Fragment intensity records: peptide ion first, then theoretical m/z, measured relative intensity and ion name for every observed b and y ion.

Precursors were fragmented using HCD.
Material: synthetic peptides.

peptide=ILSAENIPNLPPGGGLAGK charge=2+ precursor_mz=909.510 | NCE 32
147.11 20 y1
204.13 30 y2
227.18 60 b2
275.17 30 y3
314.21 50 b3
445.28 20 y5
502.30 20 y6
514.29 40 b5
539.31 10 y12(2+)
559.32 60 y7
628.33 160 b6
656.37 120 y8
741.41 120 b7
753.43 999 y9
866.51 80 y10
952.51 20 b9
980.55 30 y11
1065.59 30 b10
1077.61 899 y12
1190.69 30 y13
1304.73 20 y14
1591.84 20 y17

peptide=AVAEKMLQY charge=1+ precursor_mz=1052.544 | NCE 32
171.11 330 b2
242.15 569 b3
310.14 50 y2
371.19 450 b4
499.29 240 b5
630.33 999 b6
682.36 160 y5
743.41 400 b7
811.40 40 y6
871.47 100 b8
882.44 30 y7

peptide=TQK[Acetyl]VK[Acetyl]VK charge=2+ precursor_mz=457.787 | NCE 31
147.11 180 y1
230.11 290 b2
246.18 170 y2
343.23 40 y5(2+)
400.22 160 b3
407.26 50 y6(2+)
416.29 539 y3
499.29 40 b4
515.36 559 y4
669.39 20 b5
685.46 999 y5
813.52 60 y6

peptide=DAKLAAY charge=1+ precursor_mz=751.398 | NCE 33
182.08 50 y1
187.07 80 b2
253.12 90 y2
315.17 400 b3
324.16 20 y3
428.25 999 b4
437.24 30 y4
499.29 739 b5
565.33 130 y5
570.32 380 b6
636.37 30 y6

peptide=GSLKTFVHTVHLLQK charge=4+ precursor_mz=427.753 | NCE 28
145.06 189 b2
147.11 754 y1
251.17 264 y4(2+)
258.14 509 b3
275.17 415 y2
319.70 264 y5(2+)
325.86 415 y8(3+)
386.24 38 b4
388.26 773 y3
403.22 264 b11(3+)
407.91 38 y10(3+)
419.76 245 y7(2+)
435.75 207 b8(2+)
441.59 226 y11(3+)
478.61 339 b13(3+)
484.29 339 y12(3+)
486.27 320 b9(2+)
487.29 170 b5
488.29 942 y8(2+)
501.34 547 y4
521.30 207 b14(3+)
521.98 151 y13(3+)
535.80 170 b10(2+)
537.82 245 y9(2+)
604.33 999 b11(2+)
611.36 264 y10(2+)
634.36 528 b6
638.40 434 y5
660.87 245 b12(2+)
661.88 471 y11(2+)
717.42 132 b13(2+)
733.42 226 b7
737.47 151 y6
838.51 283 y7
1070.60 132 b10

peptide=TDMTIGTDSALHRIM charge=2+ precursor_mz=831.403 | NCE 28
217.08 210 b2
348.12 140 b3
419.24 260 y3
449.17 360 b4
550.78 130 y10(2+)
556.30 240 y4
562.25 70 b5
607.32 190 y11(2+)
657.85 170 y12(2+)
669.39 120 y5
700.34 220 b13(2+)
723.37 330 y13(2+)
740.42 70 y6
756.88 150 b14(2+)
827.46 250 y7
942.48 130 y8
1043.53 160 y9
1100.55 999 y10
1213.64 210 y11
1243.56 50 b12
1314.68 100 y12

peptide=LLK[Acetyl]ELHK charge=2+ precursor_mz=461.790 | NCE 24
147.11 110 y1
227.18 230 b2
284.17 90 y2
348.71 150 y5(2+)
388.74 20 b6(2+)
397.28 80 b3
405.25 370 y6(2+)
526.30 170 y4
639.41 30 b5
696.40 999 y5
776.47 100 b6
809.49 250 y6

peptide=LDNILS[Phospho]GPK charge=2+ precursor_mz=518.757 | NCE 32
147.11 509 y1
229.12 999 b2
244.17 330 y2
301.19 490 y3
343.16 889 b3
468.19 270 y4
581.27 200 y5
694.35 240 y6
808.40 909 y7
923.42 500 y8